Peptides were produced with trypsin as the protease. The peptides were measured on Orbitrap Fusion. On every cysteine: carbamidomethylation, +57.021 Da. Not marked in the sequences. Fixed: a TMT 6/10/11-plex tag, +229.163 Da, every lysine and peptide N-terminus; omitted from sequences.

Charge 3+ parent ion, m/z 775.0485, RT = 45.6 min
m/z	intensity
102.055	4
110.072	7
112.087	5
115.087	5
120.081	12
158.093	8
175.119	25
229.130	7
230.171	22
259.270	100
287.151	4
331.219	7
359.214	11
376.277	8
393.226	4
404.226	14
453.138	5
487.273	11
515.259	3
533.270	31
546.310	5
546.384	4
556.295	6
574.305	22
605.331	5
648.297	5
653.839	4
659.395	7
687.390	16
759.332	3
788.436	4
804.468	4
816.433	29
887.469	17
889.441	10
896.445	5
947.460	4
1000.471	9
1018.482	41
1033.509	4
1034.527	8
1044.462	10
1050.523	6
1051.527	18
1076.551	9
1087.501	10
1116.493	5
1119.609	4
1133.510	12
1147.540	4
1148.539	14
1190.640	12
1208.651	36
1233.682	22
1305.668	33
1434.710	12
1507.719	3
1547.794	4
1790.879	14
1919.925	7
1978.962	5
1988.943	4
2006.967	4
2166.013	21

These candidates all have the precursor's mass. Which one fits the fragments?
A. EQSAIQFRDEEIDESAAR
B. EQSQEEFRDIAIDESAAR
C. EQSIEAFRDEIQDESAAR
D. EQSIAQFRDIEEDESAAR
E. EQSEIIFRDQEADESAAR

Candidate C. Counting the matched b and y ions gives 10 for A, 10 for B, 21 for C, 11 for D and 12 for E.

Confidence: almost certain
Peaks accounted for: immonium E at 102.055; immonium R-NH3 at 112.087; immonium F at 120.081; y1-NH3 at 158.093; y1 at 175.119; y2-NH3 at 229.130; intact tag at 230.171; a1 at 331.219; b1 at 359.214; y4 at 404.226; b2 at 487.273; y5-H2O at 515.259; y5 at 533.270; a3 at 546.310; b3-H2O at 556.295; b3 at 574.305; y6 at 648.297; a4 at 659.395; b4 at 687.390; y7-NH3 at 759.332; a5 at 788.436; b5 at 816.433; b6 at 887.469; y8 at 889.441; y9-H2O at 1000.471; y9 at 1018.482; y10-NH3 at 1116.493; y10 at 1133.510; b8 at 1190.640; b9 at 1305.668; b10 at 1434.710; y13 at 1507.719; b11 at 1547.794; b13 at 1790.879; b14 at 1919.925; a15 at 1978.962; b15-H2O at 1988.943; b15 at 2006.967